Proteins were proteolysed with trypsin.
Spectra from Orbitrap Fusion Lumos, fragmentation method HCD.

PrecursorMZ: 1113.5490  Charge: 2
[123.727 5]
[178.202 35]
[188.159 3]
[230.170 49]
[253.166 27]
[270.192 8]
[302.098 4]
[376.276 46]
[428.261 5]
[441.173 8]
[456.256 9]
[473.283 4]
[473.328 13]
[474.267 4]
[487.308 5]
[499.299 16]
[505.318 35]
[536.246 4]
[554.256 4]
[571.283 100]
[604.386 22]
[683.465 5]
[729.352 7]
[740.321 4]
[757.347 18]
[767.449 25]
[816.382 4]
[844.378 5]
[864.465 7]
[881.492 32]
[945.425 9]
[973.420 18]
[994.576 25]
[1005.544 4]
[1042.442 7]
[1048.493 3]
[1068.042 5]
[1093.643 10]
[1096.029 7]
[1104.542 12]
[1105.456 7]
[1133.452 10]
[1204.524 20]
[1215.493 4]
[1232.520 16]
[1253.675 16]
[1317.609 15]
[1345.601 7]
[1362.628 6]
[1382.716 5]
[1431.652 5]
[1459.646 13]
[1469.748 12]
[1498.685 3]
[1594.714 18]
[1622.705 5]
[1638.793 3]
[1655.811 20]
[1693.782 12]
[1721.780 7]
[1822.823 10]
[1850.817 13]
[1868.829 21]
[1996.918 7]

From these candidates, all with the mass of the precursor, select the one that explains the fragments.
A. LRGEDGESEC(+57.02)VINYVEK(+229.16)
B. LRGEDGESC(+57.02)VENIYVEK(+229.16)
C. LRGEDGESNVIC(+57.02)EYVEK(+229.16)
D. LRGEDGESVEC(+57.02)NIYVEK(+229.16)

Answer: A

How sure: 0.99
Fragment matches: {"230.170": "intact tag", "253.166": "b2-NH3", "270.192": "b2", "302.098": "internal-GED", "376.276": "y1", "428.261": "a4", "456.256": "b4", "487.308": "y2-H2O", "505.318": "y2", "554.256": "b5-NH3", "571.283": "b5", "604.386": "y3", "729.352": "a7", "740.321": "b7-NH3", "757.347": "b7", "767.449": "y4", "816.382": "a8", "844.378": "b8", "864.465": "y5-NH3", "881.492": "y5", "945.425": "a9", "973.420": "b9", "994.576": "y6", "1048.493": "y16-NH3++", "1093.643": "y7", "1104.542": "precursor-H2O++", "1105.456": "a10", "1133.452": "b10", "1204.524": "a11", "1215.493": "b11-NH3", "1232.520": "b11", "1253.675": "y8", "1317.609": "a12", "1345.601": "b12", "1382.716": "y9", "1431.652": "a13", "1459.646": "b13", "1469.748": "y10", "1594.714": "a14", "1622.705": "b14", "1638.793": "y12-NH3", "1655.811": "y12", "1693.782": "a15", "1721.780": "b15", "1822.823": "a16", "1850.817": "b16"}